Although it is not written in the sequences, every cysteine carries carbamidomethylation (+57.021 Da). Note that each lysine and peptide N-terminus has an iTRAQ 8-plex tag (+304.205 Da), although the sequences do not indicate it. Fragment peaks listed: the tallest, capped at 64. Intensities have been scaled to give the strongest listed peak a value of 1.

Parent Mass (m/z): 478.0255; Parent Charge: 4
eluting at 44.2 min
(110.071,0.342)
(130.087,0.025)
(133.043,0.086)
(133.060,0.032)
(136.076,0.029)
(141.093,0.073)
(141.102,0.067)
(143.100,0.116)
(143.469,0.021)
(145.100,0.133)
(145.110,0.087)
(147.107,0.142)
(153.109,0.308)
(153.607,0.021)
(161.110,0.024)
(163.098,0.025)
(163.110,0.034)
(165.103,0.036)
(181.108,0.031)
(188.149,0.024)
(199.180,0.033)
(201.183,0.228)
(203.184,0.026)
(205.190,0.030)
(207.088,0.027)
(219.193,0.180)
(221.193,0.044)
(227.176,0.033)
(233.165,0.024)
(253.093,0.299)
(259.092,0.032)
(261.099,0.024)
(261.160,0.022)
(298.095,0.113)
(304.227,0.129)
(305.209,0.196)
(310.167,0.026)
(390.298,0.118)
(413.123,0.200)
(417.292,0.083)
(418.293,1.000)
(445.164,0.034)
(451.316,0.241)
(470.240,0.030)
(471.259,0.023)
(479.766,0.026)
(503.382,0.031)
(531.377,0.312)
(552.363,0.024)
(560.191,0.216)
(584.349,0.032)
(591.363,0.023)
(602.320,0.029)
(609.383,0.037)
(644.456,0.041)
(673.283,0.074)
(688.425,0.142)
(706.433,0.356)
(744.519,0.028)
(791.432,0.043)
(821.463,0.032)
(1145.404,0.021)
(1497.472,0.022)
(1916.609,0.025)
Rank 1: LIIFCHDPGTK
How sure: about even
Also possible: LLIFCHDPGTK [about even]
Fragment matches (first sequence):
* 110.07 = immonium H
* 133.04 = immonium C(cam)
* 199.18 = internal II-CO
* 227.18 = internal II
* 233.17 = internal IF-CO
* 253.09 = internal HD
* 261.16 = internal IF
* 298.10 = internal CH
* 305.21 = intact tag
* 390.30 = a1
* 413.12 = internal CHD
* 418.29 = b1
* 445.16 = internal FCH
* 451.32 = y1
* 471.26 = y6-NH3++
* 479.77 = y6++
* 503.38 = a2
* 531.38 = b2
* 552.36 = y2
* 560.19 = internal FCHD
* 591.36 = y3-H2O
* 602.32 = b7++
* 609.38 = y3
* 644.46 = b3
* 688.43 = y4-H2O
* 706.43 = y4
* 821.46 = y5

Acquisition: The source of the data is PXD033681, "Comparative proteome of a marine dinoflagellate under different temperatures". Sample origin: Prorocentrum donghaiense. Conditions of this sample: material: cells; medium: K medium in filtered seawater (30 psu); itraq mix: 19, 22, 25 and 28 °C, two biological replicates each. Proteins were cut into peptides with trypsin. Fragmentation: HCD; instrument: Q Exactive.